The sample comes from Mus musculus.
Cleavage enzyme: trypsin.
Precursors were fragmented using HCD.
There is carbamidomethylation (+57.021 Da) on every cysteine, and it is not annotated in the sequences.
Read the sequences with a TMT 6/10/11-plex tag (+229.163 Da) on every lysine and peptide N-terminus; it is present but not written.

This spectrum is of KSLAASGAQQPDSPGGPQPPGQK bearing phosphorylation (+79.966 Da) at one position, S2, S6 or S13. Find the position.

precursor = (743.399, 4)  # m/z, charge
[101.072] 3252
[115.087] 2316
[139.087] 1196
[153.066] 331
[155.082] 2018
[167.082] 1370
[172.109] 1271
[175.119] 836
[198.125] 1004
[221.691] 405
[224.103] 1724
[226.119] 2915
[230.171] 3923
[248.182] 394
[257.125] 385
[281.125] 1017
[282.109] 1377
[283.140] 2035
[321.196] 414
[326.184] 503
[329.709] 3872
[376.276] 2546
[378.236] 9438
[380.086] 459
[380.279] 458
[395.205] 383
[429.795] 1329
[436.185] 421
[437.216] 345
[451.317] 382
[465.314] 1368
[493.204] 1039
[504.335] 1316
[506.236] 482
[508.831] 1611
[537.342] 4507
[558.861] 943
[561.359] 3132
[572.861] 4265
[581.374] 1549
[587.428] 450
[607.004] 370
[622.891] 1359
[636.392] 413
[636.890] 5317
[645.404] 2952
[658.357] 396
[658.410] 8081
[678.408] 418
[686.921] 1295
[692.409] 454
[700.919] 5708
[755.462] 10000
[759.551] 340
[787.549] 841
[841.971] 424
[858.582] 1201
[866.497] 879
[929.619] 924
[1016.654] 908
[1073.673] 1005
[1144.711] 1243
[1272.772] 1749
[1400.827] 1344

The site of modification is S13; the peptide is KSLAASGAQQPDS[Phospho]PGGPQPPGQK. Checked against b7++ at 537.342, b9++ at 636.890 and b10++ at 700.919: S13 fits, no fit for S6. Placement on S13 fits b7++ at 537.342, b9++ at 636.890 and b10++ at 700.919; placement on S2 does not.

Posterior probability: 99%
Interpreted peaks:
376.276	y1
504.335	y2
561.359	y3
658.410	y4
329.709	y4++
755.462	y5
378.236	y5++
587.428	b1
787.549	b3
858.582	b4
429.795	b4++
929.619	b5
465.314	b5++
1016.654	b6
508.831	b6++
1073.673	b7
537.342	b7++
1144.711	b8
572.861	b8++
1272.772	b9
636.890	b9++
1400.827	b10
700.919	b10++
321.196	y4-NH3++
866.497	y6-NH3
692.409	b10-NH3++
759.551	a3
155.082	int. PG
198.125	int. QP-CO
226.119	int. QP
257.125	int. QQ
283.140	int. GPQ
380.086	int. PDS[Phospho]
437.216	int. PGGPQ
101.072	immonium Q
230.171	cleaved tag